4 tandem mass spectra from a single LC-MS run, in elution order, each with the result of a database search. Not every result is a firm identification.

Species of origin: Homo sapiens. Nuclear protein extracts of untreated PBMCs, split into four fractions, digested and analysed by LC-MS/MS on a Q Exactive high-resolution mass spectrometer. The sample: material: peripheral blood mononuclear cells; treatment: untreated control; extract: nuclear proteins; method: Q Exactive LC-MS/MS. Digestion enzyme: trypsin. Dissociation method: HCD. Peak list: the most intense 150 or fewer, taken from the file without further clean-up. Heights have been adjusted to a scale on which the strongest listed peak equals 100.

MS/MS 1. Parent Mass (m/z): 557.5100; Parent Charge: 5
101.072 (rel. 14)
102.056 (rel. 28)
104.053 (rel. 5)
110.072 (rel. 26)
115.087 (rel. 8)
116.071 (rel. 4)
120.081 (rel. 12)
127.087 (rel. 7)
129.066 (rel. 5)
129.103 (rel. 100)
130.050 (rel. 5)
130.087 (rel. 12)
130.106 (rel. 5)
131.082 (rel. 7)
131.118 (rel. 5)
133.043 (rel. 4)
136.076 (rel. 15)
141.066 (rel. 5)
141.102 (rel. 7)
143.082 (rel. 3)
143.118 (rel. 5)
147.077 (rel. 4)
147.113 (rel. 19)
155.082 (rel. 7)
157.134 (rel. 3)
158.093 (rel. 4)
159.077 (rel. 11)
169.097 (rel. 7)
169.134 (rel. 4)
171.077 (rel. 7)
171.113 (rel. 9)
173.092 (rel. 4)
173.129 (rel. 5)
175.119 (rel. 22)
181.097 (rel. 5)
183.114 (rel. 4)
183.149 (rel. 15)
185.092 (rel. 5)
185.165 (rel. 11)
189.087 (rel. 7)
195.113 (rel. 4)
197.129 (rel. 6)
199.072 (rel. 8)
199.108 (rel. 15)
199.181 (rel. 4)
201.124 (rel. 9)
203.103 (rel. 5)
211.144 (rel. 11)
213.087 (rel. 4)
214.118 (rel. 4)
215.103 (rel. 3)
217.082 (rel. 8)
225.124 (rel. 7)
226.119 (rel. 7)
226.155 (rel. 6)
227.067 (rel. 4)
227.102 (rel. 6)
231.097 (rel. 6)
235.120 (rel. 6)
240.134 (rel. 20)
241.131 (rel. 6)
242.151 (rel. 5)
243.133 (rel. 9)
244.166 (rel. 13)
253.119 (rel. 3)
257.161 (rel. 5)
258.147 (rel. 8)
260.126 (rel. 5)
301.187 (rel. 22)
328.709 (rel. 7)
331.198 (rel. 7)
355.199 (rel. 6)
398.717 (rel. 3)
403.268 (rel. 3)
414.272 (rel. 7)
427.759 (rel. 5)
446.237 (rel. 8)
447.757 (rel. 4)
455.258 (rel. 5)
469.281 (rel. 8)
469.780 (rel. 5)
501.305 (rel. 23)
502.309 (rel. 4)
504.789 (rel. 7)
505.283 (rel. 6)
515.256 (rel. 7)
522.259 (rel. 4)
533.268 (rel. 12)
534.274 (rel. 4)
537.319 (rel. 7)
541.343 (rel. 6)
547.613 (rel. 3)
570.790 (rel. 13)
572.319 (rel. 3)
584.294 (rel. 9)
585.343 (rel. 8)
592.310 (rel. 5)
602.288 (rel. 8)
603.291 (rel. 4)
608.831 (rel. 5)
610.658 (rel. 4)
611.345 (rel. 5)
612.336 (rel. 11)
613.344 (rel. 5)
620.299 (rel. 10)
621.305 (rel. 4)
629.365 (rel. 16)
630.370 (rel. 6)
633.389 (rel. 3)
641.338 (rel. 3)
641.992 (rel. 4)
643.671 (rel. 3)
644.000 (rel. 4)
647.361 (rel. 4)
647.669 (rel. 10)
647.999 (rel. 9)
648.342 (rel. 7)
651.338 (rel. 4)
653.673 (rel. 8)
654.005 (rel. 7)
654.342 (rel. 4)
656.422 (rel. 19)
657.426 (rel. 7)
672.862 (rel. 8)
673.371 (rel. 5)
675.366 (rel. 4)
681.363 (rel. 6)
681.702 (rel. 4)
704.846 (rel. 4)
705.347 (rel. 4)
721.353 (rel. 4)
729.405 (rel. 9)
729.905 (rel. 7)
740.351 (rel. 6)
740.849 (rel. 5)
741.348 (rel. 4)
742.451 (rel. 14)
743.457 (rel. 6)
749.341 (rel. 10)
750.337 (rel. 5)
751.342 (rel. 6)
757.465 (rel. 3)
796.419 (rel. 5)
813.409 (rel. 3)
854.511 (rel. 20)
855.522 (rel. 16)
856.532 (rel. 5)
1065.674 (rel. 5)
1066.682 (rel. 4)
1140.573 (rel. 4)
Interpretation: TRTSSSETEEKKPEKPLILQSLGPK
Match probability: 0.99
Error: +2.1 ppm
Share of listed intensity explained: 38%
Matched peaks: imm(Q) = 101.072; imm(E) = 102.056; y1-H2O = 129.103; y1-NH3 = 130.087; y1-H2O isotope = 130.106; y1 = 147.113; y2-H2O = 226.155; int SLG-H2O = 240.134; b2-NH3 = 241.131; y5-H2O 2+ = 242.151; y2 = 244.166; int SLG = 258.147; y3 = 301.187; int KPE = 355.199; y4 = 414.272; b4 = 446.237; y5 = 501.305; y5 isotope = 502.309; b5-H2O = 515.256; b5 = 533.268; b5 isotope = 534.274; a6 = 592.310; b6-H2O = 602.288; b6-H2O isotope = 603.291; y6-H2O = 611.345; y6-NH3 = 612.336; y6-NH3 isotope = 613.344; b6 = 620.299; b6 isotope = 621.305; y6 = 629.365; y6 isotope = 630.370; b17 3+ = 643.671; b18 3+ = 681.363; b18 3+ isotope = 681.702; a7 = 721.353; y7 = 742.451; y7 isotope = 743.457; b7 = 749.341; y10 = 1065.674; y10 isotope = 1066.682

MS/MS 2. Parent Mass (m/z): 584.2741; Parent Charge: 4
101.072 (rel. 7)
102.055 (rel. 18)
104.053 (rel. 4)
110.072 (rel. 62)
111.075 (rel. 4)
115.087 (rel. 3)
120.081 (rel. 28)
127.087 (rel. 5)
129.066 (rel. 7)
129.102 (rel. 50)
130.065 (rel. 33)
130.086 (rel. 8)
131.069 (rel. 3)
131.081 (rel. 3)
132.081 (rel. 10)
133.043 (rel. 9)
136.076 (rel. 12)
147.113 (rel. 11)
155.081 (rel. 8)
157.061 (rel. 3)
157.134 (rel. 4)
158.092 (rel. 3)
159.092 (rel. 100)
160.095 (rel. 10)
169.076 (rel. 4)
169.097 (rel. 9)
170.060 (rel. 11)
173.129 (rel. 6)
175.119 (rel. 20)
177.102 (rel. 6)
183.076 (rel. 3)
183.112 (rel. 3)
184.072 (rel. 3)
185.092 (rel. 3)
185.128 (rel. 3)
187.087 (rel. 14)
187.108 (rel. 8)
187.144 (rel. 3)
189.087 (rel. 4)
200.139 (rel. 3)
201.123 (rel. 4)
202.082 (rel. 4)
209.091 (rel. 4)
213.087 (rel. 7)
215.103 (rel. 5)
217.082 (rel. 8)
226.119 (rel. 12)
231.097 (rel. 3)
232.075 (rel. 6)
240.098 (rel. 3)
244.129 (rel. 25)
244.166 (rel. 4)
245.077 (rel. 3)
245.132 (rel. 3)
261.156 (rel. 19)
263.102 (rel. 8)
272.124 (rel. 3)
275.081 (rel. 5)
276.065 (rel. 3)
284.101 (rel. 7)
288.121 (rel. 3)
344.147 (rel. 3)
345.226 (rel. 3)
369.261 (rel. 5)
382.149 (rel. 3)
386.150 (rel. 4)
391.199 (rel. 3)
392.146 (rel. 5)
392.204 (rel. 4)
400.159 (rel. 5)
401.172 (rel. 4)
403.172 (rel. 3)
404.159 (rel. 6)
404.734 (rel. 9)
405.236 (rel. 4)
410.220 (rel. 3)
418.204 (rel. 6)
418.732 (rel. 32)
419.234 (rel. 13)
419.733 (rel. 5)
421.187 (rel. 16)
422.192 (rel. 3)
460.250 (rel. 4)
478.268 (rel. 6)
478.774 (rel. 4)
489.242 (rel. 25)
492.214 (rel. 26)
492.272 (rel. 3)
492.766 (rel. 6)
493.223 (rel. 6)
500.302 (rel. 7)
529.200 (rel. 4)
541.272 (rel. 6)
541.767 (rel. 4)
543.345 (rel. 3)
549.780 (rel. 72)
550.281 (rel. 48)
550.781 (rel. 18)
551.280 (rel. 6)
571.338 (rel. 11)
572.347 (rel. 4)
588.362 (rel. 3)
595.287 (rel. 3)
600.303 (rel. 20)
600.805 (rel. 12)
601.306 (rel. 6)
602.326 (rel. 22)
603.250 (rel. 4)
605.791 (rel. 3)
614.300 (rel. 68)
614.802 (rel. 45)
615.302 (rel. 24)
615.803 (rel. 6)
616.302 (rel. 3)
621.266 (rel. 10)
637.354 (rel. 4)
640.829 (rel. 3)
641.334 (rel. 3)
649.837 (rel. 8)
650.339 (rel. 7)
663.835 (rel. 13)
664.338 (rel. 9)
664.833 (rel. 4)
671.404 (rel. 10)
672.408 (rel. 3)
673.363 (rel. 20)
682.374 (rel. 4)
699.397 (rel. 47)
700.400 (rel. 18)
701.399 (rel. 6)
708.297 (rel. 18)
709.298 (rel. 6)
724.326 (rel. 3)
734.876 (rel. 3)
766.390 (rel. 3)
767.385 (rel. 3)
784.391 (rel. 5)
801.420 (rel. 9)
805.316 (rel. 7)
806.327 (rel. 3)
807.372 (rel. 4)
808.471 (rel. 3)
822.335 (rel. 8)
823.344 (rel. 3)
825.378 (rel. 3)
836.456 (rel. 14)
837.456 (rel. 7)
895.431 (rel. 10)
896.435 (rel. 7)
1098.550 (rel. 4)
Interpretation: RVLMAQHFDEVWNSEAC[Carbamidomethyl]NK
Match probability: 0.99
Error: -0.4 ppm
Share of listed intensity explained: 67%
Matched peaks: imm(Q) = 101.072; imm(E) = 102.055; imm(M) = 104.053; imm(H) = 110.072; imm(H) isotope = 111.075; b2-NH3 2+ = 120.081; y1-H2O = 129.102; y1-NH3 = 130.086; y2 2+ = 131.081; imm(C(cam)) = 133.043; y1 = 147.113; imm(W) = 159.092; imm(W) isotope = 160.095; int NS-H2O = 184.072; int SE-CO = 189.087; int NS = 202.082; int SE = 217.082; int AC[Carbamidomethyl] = 232.075; y2-NH3 = 244.129; int DE = 245.077; int LM = 245.132; y2 = 261.156; int FD = 263.102; int C[Carbamidomethyl]N = 275.081; int SEA = 288.121; int DEV = 344.147; b3 = 369.261; int FDE = 392.146; int HFD = 400.159; y3-NH3 = 404.159; b7-NH3 2+ = 410.220; b7 2+ = 418.732; b7 2+ isotope = 419.234; b7 2+ 2nd isotope = 419.733; y3 = 421.187; y3 isotope = 422.192; y16 4+ = 492.214; b4 = 500.302; int HFDE = 529.200; a5 = 543.345; b9 2+ = 549.780; b9 2+ isotope = 550.281; b9 2+ 2nd isotope = 550.781; b9 2+ 3rd isotope = 551.280; b5 = 571.338; b5 isotope = 572.347; y5-H2O = 603.250; b10-NH3 2+ = 605.791; b10 2+ = 614.300; b10 2+ isotope = 614.802; b10 2+ 2nd isotope = 615.302; b10 2+ 3rd isotope = 615.803; y5 = 621.266; b11 2+ = 663.835; b11 2+ isotope = 664.338; b11 2+ 2nd isotope = 664.833; a6 = 671.404; a6 isotope = 672.408; b6-NH3 = 682.374; b6 = 699.397; b6 isotope = 700.400; b6 2nd isotope = 701.399; y6 = 708.297; y6 isotope = 709.298; y7-NH3 = 805.316; y7-NH3 isotope = 806.327; y7 = 822.335; y7 isotope = 823.344; b7 = 836.456; b7 isotope = 837.456; b9 = 1098.550

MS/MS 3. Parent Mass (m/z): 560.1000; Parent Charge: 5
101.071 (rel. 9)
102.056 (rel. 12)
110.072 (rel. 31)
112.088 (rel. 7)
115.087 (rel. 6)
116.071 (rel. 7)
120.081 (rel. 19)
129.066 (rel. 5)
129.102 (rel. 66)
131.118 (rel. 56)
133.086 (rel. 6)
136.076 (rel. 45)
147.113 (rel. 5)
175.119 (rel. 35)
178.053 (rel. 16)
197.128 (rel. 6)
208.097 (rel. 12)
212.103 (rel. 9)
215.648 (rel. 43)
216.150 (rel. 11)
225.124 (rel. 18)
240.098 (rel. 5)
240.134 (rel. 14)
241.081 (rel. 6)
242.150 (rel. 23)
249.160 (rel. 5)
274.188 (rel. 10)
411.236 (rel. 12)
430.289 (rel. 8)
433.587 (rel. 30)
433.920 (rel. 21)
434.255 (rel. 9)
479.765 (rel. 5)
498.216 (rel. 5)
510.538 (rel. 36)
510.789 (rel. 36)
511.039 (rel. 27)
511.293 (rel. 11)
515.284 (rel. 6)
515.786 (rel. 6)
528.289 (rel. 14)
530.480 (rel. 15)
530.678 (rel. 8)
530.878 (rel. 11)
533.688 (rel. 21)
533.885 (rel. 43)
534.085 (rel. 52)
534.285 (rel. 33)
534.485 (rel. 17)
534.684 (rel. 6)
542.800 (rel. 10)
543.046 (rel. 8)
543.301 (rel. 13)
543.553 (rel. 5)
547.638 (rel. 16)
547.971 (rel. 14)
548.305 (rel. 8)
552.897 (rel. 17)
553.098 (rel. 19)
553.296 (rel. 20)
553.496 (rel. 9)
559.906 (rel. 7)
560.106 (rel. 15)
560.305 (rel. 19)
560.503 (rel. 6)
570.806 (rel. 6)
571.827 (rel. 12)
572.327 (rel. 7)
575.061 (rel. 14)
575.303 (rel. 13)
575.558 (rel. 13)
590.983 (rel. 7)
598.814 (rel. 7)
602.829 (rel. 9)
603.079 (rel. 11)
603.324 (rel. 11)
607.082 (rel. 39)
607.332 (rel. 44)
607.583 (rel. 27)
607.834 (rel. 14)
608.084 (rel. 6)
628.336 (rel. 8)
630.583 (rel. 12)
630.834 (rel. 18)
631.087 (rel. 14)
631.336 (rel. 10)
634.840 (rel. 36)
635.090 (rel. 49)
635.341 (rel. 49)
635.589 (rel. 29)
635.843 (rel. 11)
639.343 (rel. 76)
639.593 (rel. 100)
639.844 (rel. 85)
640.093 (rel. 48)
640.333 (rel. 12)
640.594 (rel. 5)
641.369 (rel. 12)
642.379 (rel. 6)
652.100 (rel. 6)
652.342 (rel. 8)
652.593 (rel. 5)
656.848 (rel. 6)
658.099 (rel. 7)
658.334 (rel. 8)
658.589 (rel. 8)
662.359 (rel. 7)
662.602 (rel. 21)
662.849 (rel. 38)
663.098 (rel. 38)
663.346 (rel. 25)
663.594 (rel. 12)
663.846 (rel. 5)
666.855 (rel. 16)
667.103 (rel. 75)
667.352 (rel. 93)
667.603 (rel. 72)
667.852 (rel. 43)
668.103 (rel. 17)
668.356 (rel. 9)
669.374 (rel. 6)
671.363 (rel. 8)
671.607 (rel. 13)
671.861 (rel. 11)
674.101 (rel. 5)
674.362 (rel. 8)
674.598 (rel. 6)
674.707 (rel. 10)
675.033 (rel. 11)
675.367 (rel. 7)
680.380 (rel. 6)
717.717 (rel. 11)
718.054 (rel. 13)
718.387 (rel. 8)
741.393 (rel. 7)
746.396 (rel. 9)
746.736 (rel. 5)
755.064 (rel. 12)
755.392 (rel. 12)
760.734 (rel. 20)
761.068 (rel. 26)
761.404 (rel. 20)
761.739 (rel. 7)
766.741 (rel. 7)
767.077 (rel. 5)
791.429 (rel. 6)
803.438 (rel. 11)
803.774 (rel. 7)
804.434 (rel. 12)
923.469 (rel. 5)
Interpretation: LQEKEELRELN[Deamidated]DRLAHYIDRVR
Match probability: 0.80
Other possibilities: LQEKEELRELNDRLAHYIDRVR with an M+1 precursor [0.15]
Matched peaks (top candidate): imm(Q) = 101.071; imm(E) = 102.056; imm(H) = 110.072; imm(R-NH3) = 112.088; imm(Y) = 136.076; y1 = 175.119; y3 2+ = 215.648; y3 2+ isotope = 216.150; b2-NH3 = 225.124; b2 = 242.150; y2 = 274.188; y6 2+ = 411.236; y3 = 430.289; y10 3+ = 433.587; y10 3+ isotope = 433.920; y10 3+ 2nd isotope = 434.255; y7 2+ = 479.765; y8 2+ = 515.284; y8 2+ isotope = 515.786; y4-NH3 = 528.289; prec 5+ = 560.106; prec 5+ isotope = 560.305; prec 5+ 2nd isotope = 560.503; y9 2+ = 571.827; y9 2+ isotope = 572.327; y14 3+ = 590.983; b5 = 628.336; y5-NH3 = 641.369; y18 3+ = 766.741; y18 3+ isotope = 767.077; y6-NH3 = 804.434

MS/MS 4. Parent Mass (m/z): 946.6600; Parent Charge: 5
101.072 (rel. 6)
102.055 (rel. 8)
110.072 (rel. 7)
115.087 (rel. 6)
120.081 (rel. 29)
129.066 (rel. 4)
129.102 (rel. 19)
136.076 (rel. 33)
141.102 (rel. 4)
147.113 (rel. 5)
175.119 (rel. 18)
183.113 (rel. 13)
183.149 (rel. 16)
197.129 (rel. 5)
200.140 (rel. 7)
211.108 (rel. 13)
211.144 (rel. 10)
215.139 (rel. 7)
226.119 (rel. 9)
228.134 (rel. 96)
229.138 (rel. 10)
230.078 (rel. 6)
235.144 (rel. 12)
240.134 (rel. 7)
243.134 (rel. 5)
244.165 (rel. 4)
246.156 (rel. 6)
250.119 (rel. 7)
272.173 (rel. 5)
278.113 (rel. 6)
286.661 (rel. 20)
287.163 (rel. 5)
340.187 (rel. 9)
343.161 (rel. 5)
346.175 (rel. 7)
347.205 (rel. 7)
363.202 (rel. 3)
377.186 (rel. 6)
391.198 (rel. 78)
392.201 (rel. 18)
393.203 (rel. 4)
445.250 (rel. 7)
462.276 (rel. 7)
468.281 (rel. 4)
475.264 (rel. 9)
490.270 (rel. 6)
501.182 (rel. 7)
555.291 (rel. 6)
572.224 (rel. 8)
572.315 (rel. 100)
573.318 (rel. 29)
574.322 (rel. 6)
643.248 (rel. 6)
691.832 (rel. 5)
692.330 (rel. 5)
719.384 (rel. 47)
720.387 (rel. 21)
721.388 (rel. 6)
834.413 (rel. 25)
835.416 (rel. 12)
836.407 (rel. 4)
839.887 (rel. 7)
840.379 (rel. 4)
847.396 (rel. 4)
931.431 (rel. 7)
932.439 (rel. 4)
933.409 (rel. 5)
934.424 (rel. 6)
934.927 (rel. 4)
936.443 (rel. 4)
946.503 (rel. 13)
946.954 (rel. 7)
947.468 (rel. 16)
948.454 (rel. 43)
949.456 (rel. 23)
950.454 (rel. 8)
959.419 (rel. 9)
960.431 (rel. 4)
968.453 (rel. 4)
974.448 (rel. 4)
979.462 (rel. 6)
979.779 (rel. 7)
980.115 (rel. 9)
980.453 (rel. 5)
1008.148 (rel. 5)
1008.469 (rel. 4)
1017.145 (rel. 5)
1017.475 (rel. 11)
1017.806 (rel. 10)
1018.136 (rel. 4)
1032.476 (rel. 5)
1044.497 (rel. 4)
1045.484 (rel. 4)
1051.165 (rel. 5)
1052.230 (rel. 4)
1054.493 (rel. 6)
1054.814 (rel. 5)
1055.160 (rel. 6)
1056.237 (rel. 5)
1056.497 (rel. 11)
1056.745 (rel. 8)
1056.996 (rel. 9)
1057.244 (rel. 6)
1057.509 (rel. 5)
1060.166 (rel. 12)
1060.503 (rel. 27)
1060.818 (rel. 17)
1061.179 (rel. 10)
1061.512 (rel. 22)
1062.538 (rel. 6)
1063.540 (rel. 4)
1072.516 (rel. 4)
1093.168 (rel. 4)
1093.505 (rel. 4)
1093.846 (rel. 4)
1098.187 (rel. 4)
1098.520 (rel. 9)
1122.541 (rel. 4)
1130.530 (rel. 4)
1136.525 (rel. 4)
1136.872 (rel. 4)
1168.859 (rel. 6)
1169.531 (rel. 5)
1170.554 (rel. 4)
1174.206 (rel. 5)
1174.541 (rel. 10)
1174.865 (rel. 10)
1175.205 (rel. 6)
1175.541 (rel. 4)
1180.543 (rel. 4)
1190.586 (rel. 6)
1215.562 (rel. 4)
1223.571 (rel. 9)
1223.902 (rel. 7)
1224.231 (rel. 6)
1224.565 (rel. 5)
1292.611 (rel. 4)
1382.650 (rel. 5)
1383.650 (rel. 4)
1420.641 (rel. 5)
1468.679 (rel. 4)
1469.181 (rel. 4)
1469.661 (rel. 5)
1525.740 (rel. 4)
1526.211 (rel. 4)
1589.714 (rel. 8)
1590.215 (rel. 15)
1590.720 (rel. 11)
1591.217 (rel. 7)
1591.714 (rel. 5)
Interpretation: LNYVPLEKQEEERQDGGQNESFKRYEEELEINDFPQTAR with an M+1 precursor
Match probability: 0.80
Matched peaks: imm(Q) = 101.072; imm(E) = 102.055; imm(F) = 120.081; imm(Y) = 136.076; y1 = 175.119; int PL-CO = 183.149; int VP = 197.129; a2 = 200.140; b2-NH3 = 211.108; int PL = 211.144; int LE-CO = 215.139; int PQ = 226.119; b2 = 228.134; b2 isotope = 229.138; int ND = 230.078; int LE = 243.134; y2 = 246.156; int NY-CO = 250.119; int NY = 278.113; y5 2+ = 286.661; y5 2+ isotope = 287.163; int PLE = 340.187; int IND = 343.161; y3 = 347.205; a3 = 363.202; b3 = 391.198; b3 isotope = 392.201; b3 2nd isotope = 393.203; int PLEK = 468.281; y4 = 475.264; b4 = 490.270; y5-NH3 = 555.291; y5 = 572.315; y5 isotope = 573.318; y5 2nd isotope = 574.322; y6 = 719.384; y6 isotope = 720.387; y6 2nd isotope = 721.388; y7 = 834.413; y7 isotope = 835.416; y8-NH3 = 931.431; y8-NH3 isotope = 932.439; y8 = 948.454; y8 isotope = 949.456; y8 2nd isotope = 950.454; b26 3+ = 1056.497; y10 = 1190.586